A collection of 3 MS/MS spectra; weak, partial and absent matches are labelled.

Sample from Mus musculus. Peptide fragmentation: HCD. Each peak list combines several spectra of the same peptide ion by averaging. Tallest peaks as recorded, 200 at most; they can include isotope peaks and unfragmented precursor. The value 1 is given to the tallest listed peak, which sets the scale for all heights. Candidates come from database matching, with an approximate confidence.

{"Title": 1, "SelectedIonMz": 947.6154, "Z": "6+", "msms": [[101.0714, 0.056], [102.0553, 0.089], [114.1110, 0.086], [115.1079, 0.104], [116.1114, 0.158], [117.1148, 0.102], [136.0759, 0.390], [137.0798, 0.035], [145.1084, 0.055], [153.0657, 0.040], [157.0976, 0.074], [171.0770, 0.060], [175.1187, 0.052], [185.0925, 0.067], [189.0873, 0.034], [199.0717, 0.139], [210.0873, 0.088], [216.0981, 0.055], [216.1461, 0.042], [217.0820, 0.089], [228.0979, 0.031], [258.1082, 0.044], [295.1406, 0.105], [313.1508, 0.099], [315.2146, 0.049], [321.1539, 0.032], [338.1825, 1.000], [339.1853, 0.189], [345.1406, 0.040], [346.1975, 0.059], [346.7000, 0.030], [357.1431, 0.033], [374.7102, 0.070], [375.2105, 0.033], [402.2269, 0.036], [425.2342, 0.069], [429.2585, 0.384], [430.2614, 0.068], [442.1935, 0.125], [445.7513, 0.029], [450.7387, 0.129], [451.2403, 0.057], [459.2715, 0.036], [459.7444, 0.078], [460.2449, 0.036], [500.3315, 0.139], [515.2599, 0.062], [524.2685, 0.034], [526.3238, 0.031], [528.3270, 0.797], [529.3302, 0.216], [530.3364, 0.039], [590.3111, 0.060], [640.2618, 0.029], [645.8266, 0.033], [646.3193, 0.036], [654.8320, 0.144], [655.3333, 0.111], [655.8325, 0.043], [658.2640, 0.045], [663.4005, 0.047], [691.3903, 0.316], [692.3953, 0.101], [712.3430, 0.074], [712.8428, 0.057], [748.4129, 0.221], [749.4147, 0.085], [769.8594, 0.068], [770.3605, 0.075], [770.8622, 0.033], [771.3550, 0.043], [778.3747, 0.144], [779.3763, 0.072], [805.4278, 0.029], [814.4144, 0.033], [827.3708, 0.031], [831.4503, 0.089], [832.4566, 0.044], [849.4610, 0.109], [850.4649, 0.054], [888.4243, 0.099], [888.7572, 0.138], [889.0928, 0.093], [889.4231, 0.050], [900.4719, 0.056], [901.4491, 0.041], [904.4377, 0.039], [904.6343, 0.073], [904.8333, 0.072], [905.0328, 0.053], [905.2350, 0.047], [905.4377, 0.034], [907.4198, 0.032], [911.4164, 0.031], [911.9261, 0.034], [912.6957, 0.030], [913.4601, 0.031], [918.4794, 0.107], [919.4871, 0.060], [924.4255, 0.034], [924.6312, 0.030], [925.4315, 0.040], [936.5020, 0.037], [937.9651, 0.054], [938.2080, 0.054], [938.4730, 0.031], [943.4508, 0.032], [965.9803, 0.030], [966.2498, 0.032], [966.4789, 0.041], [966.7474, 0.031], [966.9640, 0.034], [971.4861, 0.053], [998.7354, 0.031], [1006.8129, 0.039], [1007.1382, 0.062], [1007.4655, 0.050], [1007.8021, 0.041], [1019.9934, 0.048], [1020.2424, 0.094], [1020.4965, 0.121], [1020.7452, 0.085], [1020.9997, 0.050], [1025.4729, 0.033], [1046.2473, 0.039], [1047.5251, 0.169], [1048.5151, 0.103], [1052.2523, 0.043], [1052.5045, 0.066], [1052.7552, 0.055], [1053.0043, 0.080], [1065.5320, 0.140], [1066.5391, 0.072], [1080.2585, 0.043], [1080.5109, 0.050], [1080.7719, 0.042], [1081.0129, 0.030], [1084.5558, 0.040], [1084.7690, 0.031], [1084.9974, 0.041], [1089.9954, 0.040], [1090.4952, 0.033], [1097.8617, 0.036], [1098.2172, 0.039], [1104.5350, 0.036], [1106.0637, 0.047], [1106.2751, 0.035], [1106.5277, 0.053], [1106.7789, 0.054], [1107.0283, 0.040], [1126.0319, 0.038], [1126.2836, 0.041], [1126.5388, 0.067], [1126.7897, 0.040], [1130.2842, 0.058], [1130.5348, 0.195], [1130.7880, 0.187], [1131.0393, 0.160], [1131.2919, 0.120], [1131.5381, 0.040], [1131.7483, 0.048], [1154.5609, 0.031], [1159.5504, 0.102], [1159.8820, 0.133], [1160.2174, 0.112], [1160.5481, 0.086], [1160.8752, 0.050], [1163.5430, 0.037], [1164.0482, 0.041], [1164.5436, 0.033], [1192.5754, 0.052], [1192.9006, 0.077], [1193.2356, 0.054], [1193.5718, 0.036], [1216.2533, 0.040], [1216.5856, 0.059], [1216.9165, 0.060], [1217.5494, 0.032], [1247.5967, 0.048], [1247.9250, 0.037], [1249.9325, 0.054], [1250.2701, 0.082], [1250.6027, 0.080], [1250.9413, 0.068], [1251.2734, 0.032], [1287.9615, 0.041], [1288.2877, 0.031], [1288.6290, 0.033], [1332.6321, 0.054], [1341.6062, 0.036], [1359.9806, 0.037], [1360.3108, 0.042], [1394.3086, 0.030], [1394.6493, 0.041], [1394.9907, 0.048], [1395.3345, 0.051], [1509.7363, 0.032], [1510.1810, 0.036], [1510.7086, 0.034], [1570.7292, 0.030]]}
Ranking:
1. (itraq4)-AVNVYGTSEPSQES(ph)ELTAVGEK(itraq4)PEEPK(itraq4)DEVEVSDDDEK(itraq4)EPEVDYR - outside chance, 30%
2. (itraq4)-AVNVYGTSEPSQESELTAVGEK(itraq4)PEEPK(itraq4)DEVEVS(ph)DDDEK(itraq4)EPEVDYR - outside chance, 30%
3. (itraq4)-AVNVYGTSEPS(ph)QESELTAVGEK(itraq4)PEEPK(itraq4)DEVEVSDDDEK(itraq4)EPEVDYR - outside chance, 25%
The fragments leave the site open.
Fragment annotation (top candidate): y2 = 338.18, b4 = 528.33, Y immonium = 136.08, b3 = 429.26, b5 = 691.39, b6 = 748.41, b4 M+1 = 529.33, y2 M+1 = 339.19, b9-18 = 1047.53, tag reporter = 116.11, y9^2+ = 654.83, y6 = 778.37, b9 = 1065.53, int. SE-18 = 199.07, a4 = 500.33, int. EPSQ = 442.19, y9^2+ M+1 = 655.33, b7 = 849.46, b8-18 = 918.48, int. PSQ-18 = 295.14, tag reporter = 115.11, b9-17 = 1048.52, tag reporter = 117.11, b5 M+1 = 692.40, int. PSQ = 313.15, E immonium = 102.06, b7-18 = 831.45, int. SE = 217.08, tag reporter = 114.11, b6 M+1 = 749.41, y11^2+ M+1 = 770.36, int. VG = 157.10, y10^2+ = 712.34, y6 M+1 = 779.38, b9 M+1 = 1066.54, b3 M+1 = 430.26, y11^2+ = 769.86, int. PS = 185.09, y8^2+ = 590.31, b8-18 M+1 = 919.49, int. TS-18 = 171.08, y10^2+ M+1 = 712.84, Q immonium = 101.07, int. SQ = 216.10, tag ion = 145.11, y20-17^2+ = 1332.63, b7 M+1 = 850.46, y1 = 175.12, b2 = 315.21, a5 = 663.40, b7-18 M+1 = 832.46, int. QE = 258.11, y11^2+ M+3 = 771.36, y9^2+ M+2 = 655.83, b1 = 216.15, int. SQE = 345.14, y17-18^2+ = 1090.00, b4 M+2 = 530.34, int. GEK(itraq4) = 459.27, y9-17^2+ = 646.32, Y immonium M+1 = 137.08, y14-18^2+ M+1 = 911.93, int. TS = 189.09, y11^2+ M+2 = 770.86, y9-18^2+ = 645.83, y16-18^2+ = 1025.47, y17-18^2+ M+1 = 1090.50, y7 = 907.42, y2-17 = 321.15, y12^2+ = 827.37, y14-18^2+ = 911.42

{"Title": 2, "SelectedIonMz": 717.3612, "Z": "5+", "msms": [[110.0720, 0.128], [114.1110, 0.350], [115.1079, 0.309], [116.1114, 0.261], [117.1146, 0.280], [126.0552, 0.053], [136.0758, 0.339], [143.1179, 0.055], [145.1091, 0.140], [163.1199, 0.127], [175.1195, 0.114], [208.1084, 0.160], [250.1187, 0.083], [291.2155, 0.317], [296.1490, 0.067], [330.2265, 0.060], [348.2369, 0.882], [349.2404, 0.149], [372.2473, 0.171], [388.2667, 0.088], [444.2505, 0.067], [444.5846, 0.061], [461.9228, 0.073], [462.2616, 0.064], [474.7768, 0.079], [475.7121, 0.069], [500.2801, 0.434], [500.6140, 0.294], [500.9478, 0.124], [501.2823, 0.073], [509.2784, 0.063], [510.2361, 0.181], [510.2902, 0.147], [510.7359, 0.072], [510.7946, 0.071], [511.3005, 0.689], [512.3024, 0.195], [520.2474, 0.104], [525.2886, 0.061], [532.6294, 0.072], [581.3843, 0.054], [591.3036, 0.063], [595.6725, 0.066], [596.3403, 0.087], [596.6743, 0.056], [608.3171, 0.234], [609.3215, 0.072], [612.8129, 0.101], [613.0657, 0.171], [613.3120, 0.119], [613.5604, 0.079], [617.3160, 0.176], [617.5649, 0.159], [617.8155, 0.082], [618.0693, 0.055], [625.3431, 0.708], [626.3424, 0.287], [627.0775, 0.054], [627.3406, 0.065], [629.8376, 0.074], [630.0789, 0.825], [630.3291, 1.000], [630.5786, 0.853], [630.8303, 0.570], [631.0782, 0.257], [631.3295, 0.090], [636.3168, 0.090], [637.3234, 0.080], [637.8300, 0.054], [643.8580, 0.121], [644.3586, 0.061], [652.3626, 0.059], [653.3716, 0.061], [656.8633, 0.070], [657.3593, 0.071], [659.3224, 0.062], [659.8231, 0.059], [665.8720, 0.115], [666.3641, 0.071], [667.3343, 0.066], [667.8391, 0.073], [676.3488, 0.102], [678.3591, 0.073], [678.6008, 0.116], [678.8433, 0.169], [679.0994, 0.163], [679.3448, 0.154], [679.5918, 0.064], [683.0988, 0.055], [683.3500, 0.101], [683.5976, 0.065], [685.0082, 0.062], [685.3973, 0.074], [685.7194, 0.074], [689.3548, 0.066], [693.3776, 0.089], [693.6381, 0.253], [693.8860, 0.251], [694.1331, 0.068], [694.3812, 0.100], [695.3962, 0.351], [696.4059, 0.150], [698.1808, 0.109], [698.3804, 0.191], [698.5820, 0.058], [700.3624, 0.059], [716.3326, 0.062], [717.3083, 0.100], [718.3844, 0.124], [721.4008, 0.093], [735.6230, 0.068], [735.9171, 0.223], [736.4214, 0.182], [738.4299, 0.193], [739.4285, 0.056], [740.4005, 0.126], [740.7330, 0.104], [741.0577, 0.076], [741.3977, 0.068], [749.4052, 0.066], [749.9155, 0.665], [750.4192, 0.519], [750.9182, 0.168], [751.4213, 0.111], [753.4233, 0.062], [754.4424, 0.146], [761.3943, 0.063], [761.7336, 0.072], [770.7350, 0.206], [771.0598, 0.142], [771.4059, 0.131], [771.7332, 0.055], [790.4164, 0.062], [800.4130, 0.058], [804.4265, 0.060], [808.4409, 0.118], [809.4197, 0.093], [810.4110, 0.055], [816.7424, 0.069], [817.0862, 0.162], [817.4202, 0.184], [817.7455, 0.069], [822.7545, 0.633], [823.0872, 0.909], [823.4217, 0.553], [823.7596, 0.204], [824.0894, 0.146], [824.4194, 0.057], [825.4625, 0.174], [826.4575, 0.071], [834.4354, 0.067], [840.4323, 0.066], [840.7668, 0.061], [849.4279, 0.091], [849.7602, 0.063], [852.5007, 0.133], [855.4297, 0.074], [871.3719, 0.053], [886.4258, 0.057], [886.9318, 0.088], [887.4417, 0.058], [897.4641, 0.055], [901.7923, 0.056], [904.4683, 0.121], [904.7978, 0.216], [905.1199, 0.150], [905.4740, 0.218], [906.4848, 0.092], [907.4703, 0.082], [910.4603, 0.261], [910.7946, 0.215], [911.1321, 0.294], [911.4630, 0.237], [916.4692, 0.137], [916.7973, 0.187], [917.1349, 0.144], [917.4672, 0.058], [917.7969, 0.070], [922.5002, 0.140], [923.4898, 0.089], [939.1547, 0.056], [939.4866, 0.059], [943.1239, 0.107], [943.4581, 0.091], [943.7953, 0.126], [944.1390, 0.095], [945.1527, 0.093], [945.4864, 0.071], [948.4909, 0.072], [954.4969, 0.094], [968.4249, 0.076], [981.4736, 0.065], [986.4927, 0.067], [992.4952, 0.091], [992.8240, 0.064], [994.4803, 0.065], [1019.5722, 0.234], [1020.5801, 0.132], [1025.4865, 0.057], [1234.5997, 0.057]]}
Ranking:
1. (itraq4)-ARPPEPRPPSTPAPPVRDSC(cam)SS(ph)PPSLNYGK(itraq4) - uncertain, 60%
2. (itraq4)-ARPPEPRPPSTPAPPVRDS(ph)C(cam)SSPPSLNYGK(itraq4) - outside chance, 20%
3. (itraq4)-ARPPEPRPPSTPAPPVRDSC(cam)S(ph)SPPSLNYGK(itraq4) - outside chance, 15%
The fragments leave the site open.
Fragment annotation (top candidate): y2 = 348.24, y4 = 625.34, y3 = 511.30, b13^2+ = 749.92, b13^2+ M+1 = 750.42, b13^3+ = 500.28, b5 = 695.40, tag reporter = 114.11, Y immonium = 136.08, y1 = 291.22, tag reporter = 115.11, b13^3+ M+1 = 500.61, y4 M+1 = 626.34, tag reporter = 117.11, tag reporter = 116.11, y4-17 = 608.32, y8 = 1019.57, y7-17 = 905.47, b20^3+ = 770.74, y3 M+1 = 512.30, y5 = 738.43, y6 = 825.46, b2 = 372.25, b13^2+ M+2 = 750.92, b5 M+1 = 696.41, y2 M+1 = 349.24, y8^2+ = 510.29, b20^3+ M+1 = 771.06, tag ion = 145.11, y7 = 922.50, y8 M+1 = 1020.58, b20^3+ M+2 = 771.41, b13^3+ M+2 = 500.95, y6-17 = 808.44, b11^2+ = 665.87, b13^2+ M+3 = 751.42, y5-17 = 721.40, y7-17 M+1 = 906.48, y7 M+1 = 923.49, b7^2+ = 474.78, b13^3+ M+3 = 501.28, y4-17 M+1 = 609.32, b14^3+ = 532.63, y6 M+1 = 826.46, b11-17^2+ = 657.36, b11^2+ M+1 = 666.36, y8^2+ M+1 = 510.79, b11-18^2+ = 656.86, b11^3+ = 444.25, y4 M+2 = 627.34, int. PPSLN = 509.28, b11^3+ M+1 = 444.58, y2-18 = 330.23, y5 M+1 = 739.43, b20^3+ M+3 = 771.73

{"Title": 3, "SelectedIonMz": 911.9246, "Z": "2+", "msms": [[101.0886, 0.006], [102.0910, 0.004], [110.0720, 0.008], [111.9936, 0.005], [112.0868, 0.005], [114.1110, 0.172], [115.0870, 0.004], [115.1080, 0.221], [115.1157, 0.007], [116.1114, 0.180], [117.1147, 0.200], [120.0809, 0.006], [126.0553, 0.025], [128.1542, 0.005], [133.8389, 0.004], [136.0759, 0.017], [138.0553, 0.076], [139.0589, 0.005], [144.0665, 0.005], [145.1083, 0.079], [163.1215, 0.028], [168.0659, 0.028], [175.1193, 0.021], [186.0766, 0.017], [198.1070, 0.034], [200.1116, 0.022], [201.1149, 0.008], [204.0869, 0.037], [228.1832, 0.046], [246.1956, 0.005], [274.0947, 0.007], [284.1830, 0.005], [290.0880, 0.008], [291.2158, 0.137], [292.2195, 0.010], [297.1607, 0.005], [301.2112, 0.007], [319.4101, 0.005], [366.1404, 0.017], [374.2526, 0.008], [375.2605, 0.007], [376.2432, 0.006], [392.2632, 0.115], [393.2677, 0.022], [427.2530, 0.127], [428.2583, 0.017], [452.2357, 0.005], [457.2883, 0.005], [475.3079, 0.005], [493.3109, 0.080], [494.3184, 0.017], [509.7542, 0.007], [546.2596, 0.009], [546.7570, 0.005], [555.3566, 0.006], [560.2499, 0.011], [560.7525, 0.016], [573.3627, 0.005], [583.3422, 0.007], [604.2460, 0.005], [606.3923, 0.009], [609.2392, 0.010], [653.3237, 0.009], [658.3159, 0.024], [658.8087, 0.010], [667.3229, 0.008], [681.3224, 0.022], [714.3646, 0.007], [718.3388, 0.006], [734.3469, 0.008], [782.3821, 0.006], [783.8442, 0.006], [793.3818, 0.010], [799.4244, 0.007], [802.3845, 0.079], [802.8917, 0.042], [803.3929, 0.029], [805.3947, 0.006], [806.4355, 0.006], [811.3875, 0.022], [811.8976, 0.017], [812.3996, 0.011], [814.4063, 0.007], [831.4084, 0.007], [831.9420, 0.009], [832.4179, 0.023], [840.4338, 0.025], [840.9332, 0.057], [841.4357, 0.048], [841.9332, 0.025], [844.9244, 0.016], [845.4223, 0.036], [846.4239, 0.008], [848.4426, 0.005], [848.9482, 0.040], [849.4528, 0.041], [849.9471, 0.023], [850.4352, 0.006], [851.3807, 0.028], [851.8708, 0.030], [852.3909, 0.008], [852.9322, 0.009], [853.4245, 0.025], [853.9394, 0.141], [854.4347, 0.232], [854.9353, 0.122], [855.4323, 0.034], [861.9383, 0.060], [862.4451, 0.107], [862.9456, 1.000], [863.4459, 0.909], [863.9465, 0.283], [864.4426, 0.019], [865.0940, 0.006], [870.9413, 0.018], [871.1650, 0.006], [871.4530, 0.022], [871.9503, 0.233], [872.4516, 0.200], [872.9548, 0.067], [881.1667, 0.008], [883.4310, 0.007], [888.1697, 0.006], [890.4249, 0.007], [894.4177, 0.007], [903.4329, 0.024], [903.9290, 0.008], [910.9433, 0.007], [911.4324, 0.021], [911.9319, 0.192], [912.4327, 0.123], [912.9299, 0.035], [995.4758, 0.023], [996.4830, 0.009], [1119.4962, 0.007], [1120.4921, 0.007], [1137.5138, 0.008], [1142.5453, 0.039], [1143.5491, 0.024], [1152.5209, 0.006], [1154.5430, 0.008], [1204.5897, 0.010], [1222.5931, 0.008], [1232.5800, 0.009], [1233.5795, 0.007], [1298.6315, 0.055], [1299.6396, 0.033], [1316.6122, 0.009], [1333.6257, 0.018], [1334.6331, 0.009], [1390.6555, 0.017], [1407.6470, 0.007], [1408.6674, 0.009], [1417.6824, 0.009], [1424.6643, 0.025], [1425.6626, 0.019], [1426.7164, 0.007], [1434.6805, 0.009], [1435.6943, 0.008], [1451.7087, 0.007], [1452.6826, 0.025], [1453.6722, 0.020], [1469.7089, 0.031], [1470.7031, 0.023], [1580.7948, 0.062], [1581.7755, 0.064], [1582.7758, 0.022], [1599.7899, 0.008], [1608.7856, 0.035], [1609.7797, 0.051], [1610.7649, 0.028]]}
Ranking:
1. (itraq4)-S(ph)PDFRFY(ph)ITTK(itraq4) - probable, 90%
Backbone bonds with an ion: 4 of 10
Fragment annotation: prec-98^2+ = 862.95, prec-98^2+ M+1 = 863.45, prec-98^2+ M+2 = 863.95, tag reporter = 115.11, tag reporter = 117.11, prec^2+ = 911.93, tag reporter = 116.11, tag reporter = 114.11, y1 = 291.22, prec^2+ M+1 = 912.43, y2 = 392.26, y3 = 493.31, tag ion = 145.11, prec^2+ M+2 = 912.93, prec-17^2+ = 903.43, y5-17 = 832.42, y2 M+1 = 393.27, prec-98^2+ M+3 = 864.44, b9-98 = 1333.63, Y immonium = 136.08, y3 M+1 = 494.32, b7-98^2+ = 560.25, b7^2+ = 609.24, y1 M+1 = 292.22, b8-98 = 1232.58, b10-98 = 1434.68, y4 = 606.39, b9-98 M+1 = 1334.63, b9-98^2+ = 667.32, b10-98 M+1 = 1435.69, y2-18 = 374.25, prec-17^2+ M+1 = 903.93, tag reporter = 115.12, b8-98 M+1 = 1233.58, y5-18 = 831.41, b7-98 = 1119.50, b7-98 M+1 = 1120.49, F immonium = 120.08, y3-18 = 475.31, R-17 immonium = 112.09